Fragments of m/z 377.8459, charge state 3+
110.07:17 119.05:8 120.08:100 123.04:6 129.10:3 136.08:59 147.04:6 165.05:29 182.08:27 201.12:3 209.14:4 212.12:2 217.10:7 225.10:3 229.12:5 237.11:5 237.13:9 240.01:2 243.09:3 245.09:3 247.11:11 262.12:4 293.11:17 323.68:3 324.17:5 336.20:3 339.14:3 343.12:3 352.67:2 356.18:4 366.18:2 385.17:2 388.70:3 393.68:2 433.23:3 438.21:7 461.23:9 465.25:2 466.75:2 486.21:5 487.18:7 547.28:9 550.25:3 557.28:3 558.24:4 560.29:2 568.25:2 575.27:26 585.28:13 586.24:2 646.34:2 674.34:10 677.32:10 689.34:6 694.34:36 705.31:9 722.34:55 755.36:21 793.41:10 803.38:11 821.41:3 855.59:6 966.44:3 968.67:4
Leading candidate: FNSHVHVEY
Confidence in the match: 0.99
Also possible: none
PTMs: none | Calculated mass: 1130.5145 Da | Precursor error: +1.2 ppm | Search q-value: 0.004 | From protein: Arf-GAP with SH3 domain, ANK repeat and PH domain-containing protein 2 (ASAP2, O43150) | Residues whose order the peaks leave open: F1-N2, S3-H4
Assigned peaks: {"182.08": "y1", "262.12": "b2", "486.21": "b4", "585.28": "b5", "722.34": "b6", "821.41": "b7", "293.11": "y2-H2O", "966.44": "y8-H2O", "245.09": "b2-NH3", "568.25": "b5-NH3", "705.31": "b6-NH3", "352.67": "b6-H2O^2", "557.28": "a5", "694.34": "a6", "793.41": "a7", "201.12": "VE-CO internal", "209.14": "HV-CO internal", "225.10": "SH internal", "229.12": "VE internal", "237.13": "HV internal", "324.17": "SHV internal", "336.20": "VHV internal", "339.14": "NSH internal", "366.18": "HVE internal", "438.21": "NSHV internal", "461.23": "SHVH internal", "465.25": "VHVE internal", "110.07": "Imm-H", "120.08": "Imm-F", "136.08": "Imm-Y"}

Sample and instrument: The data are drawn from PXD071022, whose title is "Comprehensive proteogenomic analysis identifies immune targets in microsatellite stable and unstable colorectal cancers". This one is from Homo sapiens. Experimental condition: material: primary tumor tissue (colon); clinical group: colorectal adenocarcinoma; extract: HLA class I peptides (W6/32 immunoprecipitation). The peptides were analyzed without enzymatic digestion. Spectra were acquired on Orbitrap Ascend.